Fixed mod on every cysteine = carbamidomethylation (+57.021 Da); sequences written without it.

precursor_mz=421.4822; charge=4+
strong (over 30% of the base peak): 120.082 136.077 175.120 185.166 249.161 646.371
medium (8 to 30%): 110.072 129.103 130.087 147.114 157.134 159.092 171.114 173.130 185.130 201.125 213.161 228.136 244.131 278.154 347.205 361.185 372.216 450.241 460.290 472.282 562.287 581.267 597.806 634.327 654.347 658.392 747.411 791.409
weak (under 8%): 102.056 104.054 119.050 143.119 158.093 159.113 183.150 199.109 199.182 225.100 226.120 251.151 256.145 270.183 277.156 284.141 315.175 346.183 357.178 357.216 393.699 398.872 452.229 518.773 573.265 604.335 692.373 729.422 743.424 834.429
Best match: YIVLASHLGRPN(+0.98)GER [98%]
Modifications: deamidation on N12
Elemental formula: C74H119N23O22
Calculated monoisotopic mass: 1681.8900 Da
Mass error: +5.7 ppm
Explained intensity: 35%
Cleavages seen: 10 of 14
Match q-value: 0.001
Source protein: Phosphoglycerate kinase (PGK1, P46273)
Residues: 57-71
Species: Candida albicans
Observed mass: 1681.900 Da
Residues the ladder does not order: Y1-I2, G9-R10, P11-N12, G13-E14
Peak assignments: {"102.06": "immonium E", "110.07": "immonium H", "136.08": "immonium Y", "158.09": "y(1)-NH3", "175.12": "y(1)", "249.16": "a(2)", "277.16": "b(2)", "346.18": "y(9)+++", "361.19": "y(3)", "393.70": "y(7)++", "398.87": "y(11)+++", "450.24": "y(8)++", "518.77": "y(9)++", "562.29": "y(10)++", "573.27": "y(5)", "597.81": "y(11)++", "654.35": "y(12)++"}

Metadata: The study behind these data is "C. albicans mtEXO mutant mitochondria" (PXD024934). Derived from Candida albicans. Sample details: material: isolated mitochondria; extract: FASP trypsin digest. Digestion was done with trypsin. The measurements used LTQ Orbitrap Elite as the mass spectrometer and HCD for fragmentation.